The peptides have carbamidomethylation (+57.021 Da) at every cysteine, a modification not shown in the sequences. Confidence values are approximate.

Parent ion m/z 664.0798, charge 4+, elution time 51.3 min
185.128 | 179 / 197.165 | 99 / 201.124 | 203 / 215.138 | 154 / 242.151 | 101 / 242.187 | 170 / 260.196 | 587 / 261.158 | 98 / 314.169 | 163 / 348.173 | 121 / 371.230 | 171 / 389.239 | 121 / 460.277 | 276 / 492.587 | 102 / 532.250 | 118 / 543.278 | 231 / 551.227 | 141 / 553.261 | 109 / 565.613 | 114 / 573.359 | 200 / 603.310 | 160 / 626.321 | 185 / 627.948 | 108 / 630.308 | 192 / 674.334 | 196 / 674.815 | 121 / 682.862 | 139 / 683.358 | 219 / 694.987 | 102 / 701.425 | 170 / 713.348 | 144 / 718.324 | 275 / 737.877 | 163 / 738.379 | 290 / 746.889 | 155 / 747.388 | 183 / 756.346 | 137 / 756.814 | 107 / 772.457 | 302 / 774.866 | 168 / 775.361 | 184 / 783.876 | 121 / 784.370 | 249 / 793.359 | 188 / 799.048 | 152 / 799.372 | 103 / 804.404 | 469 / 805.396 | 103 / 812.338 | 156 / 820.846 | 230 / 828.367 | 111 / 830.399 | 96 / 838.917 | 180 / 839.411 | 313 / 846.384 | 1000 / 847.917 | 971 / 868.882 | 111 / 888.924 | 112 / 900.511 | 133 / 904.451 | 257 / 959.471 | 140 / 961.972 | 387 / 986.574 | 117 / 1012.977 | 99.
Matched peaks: 260.196 = y(2); 389.239 = y(3); 460.277 = y(4); 573.359 = y(5); 701.425 = y(6); 772.457 = y(7); 900.511 = y(8); 626.321 = y(11)^2; 682.862 = y(12)^2; 746.889 = y(13)^2; 804.404 = y(14)^2; 847.917 = y(15)^2; 904.451 = y(16)^2; 961.972 = y(17)^2; 242.187 = b(2); 371.230 = b(3); 543.278 = b(5); 630.308 = b(6); 846.384 = b(8); 959.471 = b(9); 820.846 = b(15)^2; 737.877 = y(13)-H2O^2; 738.379 = y(13)-NH3^2; 838.917 = y(15)-H2O^2; 839.411 = y(15)-NH3^2; 713.348 = b(7)-H2O; 828.367 = b(8)-H2O; 812.338 = b(15)-NH3^2; 868.882 = b(16)-NH3^2; 185.128 = int IA; 201.124 = int LS; 242.151 = int QI; 314.169 = int IAE; 683.358 = y(12)^2+i; 747.388 = y(13)^2+i
ID: KLEGDSTDLSDQIAELQAQIAELK + a potassium ion in place of a proton (+37.956 Da) (site open) (prob. 90%)
From protein: Myosin-9 (MYH9, P35579)
Taxon: Homo sapiens
Measured neutral mass: 2652.290 Da

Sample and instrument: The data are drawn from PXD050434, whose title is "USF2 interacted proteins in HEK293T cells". The sample was sourced from Homo sapiens. The sample: strain: HEK293T; material: cells; genotype: overexpression of GFP-USF2; treatment: GFP-Trap pull-down (bait GFP-USF2); extract: GFP-Trap eluate. The proteins were cleaved with trypsin. Spectra were recorded on Orbitrap Exploris 240 using HCD fragmentation.